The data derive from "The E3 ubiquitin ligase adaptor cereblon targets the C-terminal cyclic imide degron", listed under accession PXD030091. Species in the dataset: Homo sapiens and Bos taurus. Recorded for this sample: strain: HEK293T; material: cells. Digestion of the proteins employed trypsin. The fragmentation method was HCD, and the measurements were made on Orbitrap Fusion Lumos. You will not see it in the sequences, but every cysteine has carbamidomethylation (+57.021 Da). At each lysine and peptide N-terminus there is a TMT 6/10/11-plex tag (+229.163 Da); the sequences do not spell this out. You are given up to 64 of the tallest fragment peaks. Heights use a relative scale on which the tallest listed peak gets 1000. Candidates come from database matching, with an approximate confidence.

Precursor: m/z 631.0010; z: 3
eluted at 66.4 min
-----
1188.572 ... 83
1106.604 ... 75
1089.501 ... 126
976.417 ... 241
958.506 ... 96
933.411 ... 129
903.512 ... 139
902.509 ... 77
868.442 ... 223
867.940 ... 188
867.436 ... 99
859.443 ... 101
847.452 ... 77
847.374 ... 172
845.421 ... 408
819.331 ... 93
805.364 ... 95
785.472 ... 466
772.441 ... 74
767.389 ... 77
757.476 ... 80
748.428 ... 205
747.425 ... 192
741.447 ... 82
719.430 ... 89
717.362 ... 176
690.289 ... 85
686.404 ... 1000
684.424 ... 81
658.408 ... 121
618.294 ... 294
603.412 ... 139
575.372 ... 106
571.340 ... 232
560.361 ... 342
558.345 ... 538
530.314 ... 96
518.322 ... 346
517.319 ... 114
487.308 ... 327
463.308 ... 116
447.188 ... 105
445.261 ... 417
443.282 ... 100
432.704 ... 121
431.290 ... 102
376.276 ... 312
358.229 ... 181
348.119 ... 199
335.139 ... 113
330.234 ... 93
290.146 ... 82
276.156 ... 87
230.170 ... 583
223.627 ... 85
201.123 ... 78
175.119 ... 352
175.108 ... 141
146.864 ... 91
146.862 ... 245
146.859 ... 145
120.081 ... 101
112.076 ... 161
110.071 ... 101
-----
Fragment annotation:
175.119  y1+ +R
290.146  y2+ +D
223.627  y3++ +R
432.704  y7++
767.389  y13++
358.229  b1+ +Q
445.261  b2+ +S
558.345  b3+ +L
686.404  b4+ +Q
785.472  b5+ +V
847.374  y7-NH3+
976.417  y8-NH3+
1089.501  y9-NH3+
1188.572  y10-NH3+
330.234  a1+
658.408  a4+
757.476  a5+
230.170  whole tag
Peptide: QSLQVIESAMERDR
ID confidence: 99%
Molecular formula: C75[13C]4H136N23[15N]O27S; Error: -1.1 ppm; Cleavages seen: 9 of 13; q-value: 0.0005; Precursor neutral mass: 1889.981 Da; Order taken from the database: I6-E7, S8-E11